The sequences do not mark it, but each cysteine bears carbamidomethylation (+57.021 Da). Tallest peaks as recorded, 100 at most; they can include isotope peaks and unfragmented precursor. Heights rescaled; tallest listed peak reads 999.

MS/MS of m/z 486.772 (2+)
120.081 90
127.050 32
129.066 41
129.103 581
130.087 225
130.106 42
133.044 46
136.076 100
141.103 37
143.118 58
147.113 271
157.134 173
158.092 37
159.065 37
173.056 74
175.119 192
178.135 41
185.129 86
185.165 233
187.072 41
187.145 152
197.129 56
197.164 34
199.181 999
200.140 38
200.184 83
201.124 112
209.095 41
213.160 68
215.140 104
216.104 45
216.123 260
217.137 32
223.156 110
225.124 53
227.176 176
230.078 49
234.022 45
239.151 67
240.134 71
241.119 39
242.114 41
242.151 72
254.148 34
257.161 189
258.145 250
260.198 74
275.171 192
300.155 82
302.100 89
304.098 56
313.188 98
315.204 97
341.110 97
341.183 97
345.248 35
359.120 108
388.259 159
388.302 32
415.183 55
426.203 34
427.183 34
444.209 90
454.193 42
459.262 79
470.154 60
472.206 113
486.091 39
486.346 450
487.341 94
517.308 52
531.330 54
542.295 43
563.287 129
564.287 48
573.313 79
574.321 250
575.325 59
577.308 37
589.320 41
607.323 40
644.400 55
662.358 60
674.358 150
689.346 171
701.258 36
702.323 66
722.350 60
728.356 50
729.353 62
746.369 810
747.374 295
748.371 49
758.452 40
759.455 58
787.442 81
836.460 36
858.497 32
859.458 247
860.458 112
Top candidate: ILGN[Deamidated]GELQK
Estimated probability: 0.99
Mods: deamidation on N4
Elemental formula: C42H73N11O15
Monoisotopic mass: 971.5288 Da
Matched intensity: 50%
Backbone bonds with an ion: 7 of 8
Measured neutral mass: 971.529 Da
Stretches of unproven order: G5-E6
Assigned peaks:
y1-18: 129.103
y1-17: 130.087
y1-18 13C: 130.106
y1: 147.113
a2: 199.181
a2 13C: 200.184
b2: 227.176
int(GN[Deamidated]G): 230.078
y2-18: 257.161
y2-17: 258.145
y2: 275.171
int(GEL): 300.155
int(N[Deamidated]GE): 302.100
int(GN[Deamidated]GE): 359.120
y3: 388.259
int(N[Deamidated]GEL): 415.183
y5: 574.321
y5 13C: 575.325
y6: 689.346
y7-18: 728.356
y7-17: 729.353
y7: 746.369
y7 13C: 747.374
y7 13C2: 748.371
y8: 859.458
y8 13C: 860.458

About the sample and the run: Recorded for this sample: organism: Clostridium kluyveri-dominated enrichment culture; material: cell pellet; medium: mineral medium. Digestion of the proteins employed trypsin. The measurements used Q Exactive as the mass spectrometer and HCD for fragmentation.